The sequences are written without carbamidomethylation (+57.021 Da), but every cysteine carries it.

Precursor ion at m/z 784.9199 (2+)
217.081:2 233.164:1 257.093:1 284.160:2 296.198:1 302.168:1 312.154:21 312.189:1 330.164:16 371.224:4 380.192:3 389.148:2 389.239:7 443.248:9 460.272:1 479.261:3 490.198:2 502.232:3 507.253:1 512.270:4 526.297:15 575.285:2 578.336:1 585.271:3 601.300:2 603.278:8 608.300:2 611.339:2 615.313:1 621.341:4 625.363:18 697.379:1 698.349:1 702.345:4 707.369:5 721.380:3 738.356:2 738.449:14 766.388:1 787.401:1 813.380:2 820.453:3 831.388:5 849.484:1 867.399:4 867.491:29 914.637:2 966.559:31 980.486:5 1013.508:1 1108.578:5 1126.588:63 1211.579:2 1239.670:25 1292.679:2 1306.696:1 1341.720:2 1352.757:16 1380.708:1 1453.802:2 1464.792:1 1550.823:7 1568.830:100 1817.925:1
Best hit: DTLLCVEIVHELK
Match confidence: secure, 99%
Modifications: only the fixed ones
Error: -1.7 ppm
Bond coverage: 10 of 12
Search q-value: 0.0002
From protein: Cap-specific mRNA (nucleoside-2'-O-)-methyltransferase 1 (Cmtr1, Q9DBC3)
Position in protein: 633-645
Observed mass: 1567.825 Da
Ions assigned:
- 217.081: b2
- 302.168: a3
- 312.154: b3-H2O
- 330.164: b3
- 371.224: y3-H2O
- 380.192: HEL internal
- 389.148: CVE internal
- 389.239: y3
- 443.248: b4
- 479.261: EIVH internal
- 502.232: LCVE internal
- 526.297: y4
- 575.285: a5
- 585.271: b5-H2O
- 603.278: b5
- 611.339: y10-H2O++
- 625.363: y5
- 702.345: b6
- 738.449: y6
- 813.380: b7-H2O
- 831.388: b7
- 849.484: y7-H2O
- 867.491: y7
- 966.559: y8
- 1108.578: y9-H2O
- 1126.588: y9
- 1239.670: y10
- 1352.757: y11
- 1453.802: y12
- 1568.830: prec

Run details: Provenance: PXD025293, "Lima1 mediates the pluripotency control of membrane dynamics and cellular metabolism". Species sampled: Mus musculus. The sample: treatment: proximity-dependent biotinylation of Lima1 interactors; extract: anti-biotin antibody enrichment of biotinylated peptides. The enzyme used for digestion was trypsin. For these measurements the instrument was timsTOF Pro. These are deconvoluted peaks, so an ion of higher charge, the precursor included, can appear at its 1+ m/z.